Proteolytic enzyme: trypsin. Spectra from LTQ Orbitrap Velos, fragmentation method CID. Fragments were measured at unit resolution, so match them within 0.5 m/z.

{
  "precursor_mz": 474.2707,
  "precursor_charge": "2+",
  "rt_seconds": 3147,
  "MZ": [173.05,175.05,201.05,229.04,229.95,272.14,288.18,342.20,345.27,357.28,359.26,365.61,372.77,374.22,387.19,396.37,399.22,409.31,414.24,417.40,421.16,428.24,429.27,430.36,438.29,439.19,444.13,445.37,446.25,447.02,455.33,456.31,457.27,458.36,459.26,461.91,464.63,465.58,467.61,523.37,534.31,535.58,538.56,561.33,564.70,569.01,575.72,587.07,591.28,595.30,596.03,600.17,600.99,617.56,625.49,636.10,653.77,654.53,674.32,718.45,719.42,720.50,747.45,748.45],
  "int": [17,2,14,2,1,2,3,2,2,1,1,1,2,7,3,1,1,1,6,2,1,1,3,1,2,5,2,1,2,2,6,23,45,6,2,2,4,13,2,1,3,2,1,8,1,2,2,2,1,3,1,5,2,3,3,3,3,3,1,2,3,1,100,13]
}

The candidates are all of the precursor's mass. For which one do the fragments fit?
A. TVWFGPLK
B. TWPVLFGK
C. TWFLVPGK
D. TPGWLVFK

A fits best.

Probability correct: 0.95
Ion assignments: 747.45 y6 | 173.05 a2 | 201.05 b2 | 465.58 precursor-H2O^2 | 748.45 y6 M+1 | 561.33 y5 | 374.22 y6^2 | 414.24 y4 | 387.19 b3 | 534.31 b4